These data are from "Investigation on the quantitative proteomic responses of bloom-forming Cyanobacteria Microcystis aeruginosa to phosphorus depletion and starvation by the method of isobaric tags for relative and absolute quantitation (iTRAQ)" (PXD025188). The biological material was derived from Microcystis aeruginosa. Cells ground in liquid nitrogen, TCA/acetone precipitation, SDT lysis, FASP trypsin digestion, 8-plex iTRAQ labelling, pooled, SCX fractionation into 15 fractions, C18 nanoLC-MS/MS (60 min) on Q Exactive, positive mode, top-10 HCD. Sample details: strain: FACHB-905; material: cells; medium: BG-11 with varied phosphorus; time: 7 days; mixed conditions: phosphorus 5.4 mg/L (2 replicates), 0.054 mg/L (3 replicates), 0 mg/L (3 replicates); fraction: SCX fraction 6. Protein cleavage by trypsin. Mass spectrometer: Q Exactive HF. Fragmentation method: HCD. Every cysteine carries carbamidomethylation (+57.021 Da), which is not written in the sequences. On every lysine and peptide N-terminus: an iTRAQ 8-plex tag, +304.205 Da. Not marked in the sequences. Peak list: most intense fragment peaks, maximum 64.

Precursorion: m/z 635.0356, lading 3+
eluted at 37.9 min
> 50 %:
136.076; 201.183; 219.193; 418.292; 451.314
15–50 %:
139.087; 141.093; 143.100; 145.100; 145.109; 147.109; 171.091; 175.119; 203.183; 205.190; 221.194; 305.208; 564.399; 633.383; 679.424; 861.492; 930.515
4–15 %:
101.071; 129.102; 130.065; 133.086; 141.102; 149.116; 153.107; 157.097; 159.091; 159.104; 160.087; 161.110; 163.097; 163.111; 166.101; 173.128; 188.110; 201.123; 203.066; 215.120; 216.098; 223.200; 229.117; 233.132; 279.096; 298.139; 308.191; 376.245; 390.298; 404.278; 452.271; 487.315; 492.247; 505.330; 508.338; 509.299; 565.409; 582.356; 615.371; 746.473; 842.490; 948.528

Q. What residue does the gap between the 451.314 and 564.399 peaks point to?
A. The gap equals 113.085 and corresponds to leucine or isoleucine (L/I), which has a residue mass of 113.084.

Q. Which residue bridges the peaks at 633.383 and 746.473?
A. The difference is 113.090, which corresponds to leucine or isoleucine (L/I), residue mass 113.084.

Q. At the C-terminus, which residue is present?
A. The residue is lysine (K).

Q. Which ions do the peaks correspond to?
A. 451.314 = y1 | 564.399 = y2 | 679.424 = y3 | 842.490 = y4 | 418.292 = b1 | 505.330 = b2 | 633.383 = b3 | 746.473 = b4 | 861.492 = b5 | 948.528 = b6 | 487.315 = b2-H2O | 615.371 = b3-H2O | 930.515 = b6-H2O | 390.298 = a1 | 101.071 = Imm-Q | 136.076 = Imm-Y | 305.208 = cleaved tag

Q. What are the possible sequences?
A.
- ISQIDSLYDLK, 99%

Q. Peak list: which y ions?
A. y1, y2, y3 and y4.

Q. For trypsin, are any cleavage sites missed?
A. No missed sites.

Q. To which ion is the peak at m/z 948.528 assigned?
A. The peak at m/z 948.528 comes from b6, that is, the first 6 residues (ISQIDS), charge 1+.

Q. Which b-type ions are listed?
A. b1, b2, b3, b4, b5 and b6.